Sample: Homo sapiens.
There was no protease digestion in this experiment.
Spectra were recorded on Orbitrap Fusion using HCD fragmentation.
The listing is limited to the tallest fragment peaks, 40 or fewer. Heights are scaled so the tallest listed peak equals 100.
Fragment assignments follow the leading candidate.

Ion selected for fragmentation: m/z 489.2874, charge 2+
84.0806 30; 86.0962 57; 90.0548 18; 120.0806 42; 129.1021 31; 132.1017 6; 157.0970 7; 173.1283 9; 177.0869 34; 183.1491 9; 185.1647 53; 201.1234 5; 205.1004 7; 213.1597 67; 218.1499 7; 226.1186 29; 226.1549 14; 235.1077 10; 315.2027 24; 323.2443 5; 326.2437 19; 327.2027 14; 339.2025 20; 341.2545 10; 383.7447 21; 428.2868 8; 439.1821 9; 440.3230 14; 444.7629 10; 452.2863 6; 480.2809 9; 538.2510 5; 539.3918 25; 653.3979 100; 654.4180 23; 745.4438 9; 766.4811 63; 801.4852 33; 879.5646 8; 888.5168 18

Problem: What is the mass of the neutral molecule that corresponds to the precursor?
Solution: With 1.00728 as the proton mass, (m/z − 1.00728) × 2 = 976.560 Da.

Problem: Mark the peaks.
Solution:
  84.0806 K-NH3 immonium
  86.0962 L/I immonium
  90.0548 y1
  120.0806 F immonium
  177.0869 y2
  323.2443 b3-H2O
  341.2545 b3
  439.1821 y4
  440.3230 b4
  444.7629 b8^2+
  480.2809 precursor-H2O^2+
  538.2510 y5
  539.3918 b5
  654.4180 b6
  801.4852 b7
  888.5168 b8

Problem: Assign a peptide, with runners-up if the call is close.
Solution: {"KLVVVDFSA": "secure"}